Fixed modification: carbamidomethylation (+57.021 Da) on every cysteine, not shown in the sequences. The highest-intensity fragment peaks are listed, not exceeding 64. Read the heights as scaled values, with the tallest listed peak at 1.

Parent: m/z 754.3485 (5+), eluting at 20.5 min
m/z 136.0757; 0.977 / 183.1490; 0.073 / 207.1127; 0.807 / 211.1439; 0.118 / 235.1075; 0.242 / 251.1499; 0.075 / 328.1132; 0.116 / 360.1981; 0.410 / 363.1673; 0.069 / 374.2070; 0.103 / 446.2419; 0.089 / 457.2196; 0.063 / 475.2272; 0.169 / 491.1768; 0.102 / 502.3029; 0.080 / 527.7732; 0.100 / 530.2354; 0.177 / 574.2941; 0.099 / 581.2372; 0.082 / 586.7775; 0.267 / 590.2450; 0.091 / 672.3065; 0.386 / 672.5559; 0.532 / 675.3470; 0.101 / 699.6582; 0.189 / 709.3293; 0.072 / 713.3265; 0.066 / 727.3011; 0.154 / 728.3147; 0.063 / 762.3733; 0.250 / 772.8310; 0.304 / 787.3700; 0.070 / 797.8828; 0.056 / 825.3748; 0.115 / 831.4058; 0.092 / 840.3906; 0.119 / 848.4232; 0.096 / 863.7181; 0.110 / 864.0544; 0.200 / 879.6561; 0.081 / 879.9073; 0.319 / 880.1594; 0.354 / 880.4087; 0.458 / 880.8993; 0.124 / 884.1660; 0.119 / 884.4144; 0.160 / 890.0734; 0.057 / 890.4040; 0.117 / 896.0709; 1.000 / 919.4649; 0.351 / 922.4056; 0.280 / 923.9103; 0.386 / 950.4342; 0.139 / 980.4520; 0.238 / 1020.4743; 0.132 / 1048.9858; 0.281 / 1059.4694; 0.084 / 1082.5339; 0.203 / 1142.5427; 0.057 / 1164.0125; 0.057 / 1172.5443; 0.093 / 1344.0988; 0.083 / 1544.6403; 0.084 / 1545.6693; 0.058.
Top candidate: AYQW[Dioxidation]KPLYPDDYVHISSKPCDLHCSTVDGQR
Probability: 90%
PTMs: dioxidation on W4
Formula: C165H243N45O53S2
Intensity explained: 74%
Cleavages seen: 21 of 30
From protein: ADAMTS-like protein 2 (Adamtsl2, Q7TSK7)
Protein positions: 129-159
Organism: Mus musculus
Neutral mass: 3766.706 Da
Order not fixed by the main ion series: A1-Y2, P6-L7, D11-V13, S17-K18, P19-D21, G29-R31
Marked peaks:
896.0709,y23+++
136.0757,Imm-Y
207.1127,a2
880.4087,y15++
360.1981,y3
923.9103,y16++
919.4649,b7
772.8310,y13++
1048.9858,y18++
922.4056,y8
586.7775,y10++
762.3733,y7
235.1075,b2
980.4520,y17++
1082.5339,b8
864.0544,y22+++ isotope
699.6582,y18+++
530.2354,y9++
475.2272,y4
727.3011,internal-PDDYVH
950.4342,y24+++
1020.4743,y26+++
211.1439,internal-PL
328.1132,internal-PDD
825.3748,y21+++
863.7181,y22+++
374.2070,internal-PLY
491.1768,internal-YPDD
675.3470,y6
574.2941,y5
1172.5443,y10
590.2450,internal-PDDYV
1059.4694,y9
1544.6403,y13
581.2372,b4
502.3029,internal-KPLY
251.1499,internal-HI
183.1490,internal-PL-CO
709.3293,b5
363.1673,b3
457.2196,y4-H2O

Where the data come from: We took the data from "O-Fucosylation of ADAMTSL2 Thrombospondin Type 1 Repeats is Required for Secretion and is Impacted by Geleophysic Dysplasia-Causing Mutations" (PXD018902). Biological source: Mus musculus. Sample details: strain: HEK293T (expression host); material: purified recombinant ADAMTSL2-Myc-6xHis protein. Enzymatic digestion was performed using trypsin. Setup: Q Exactive, HCD.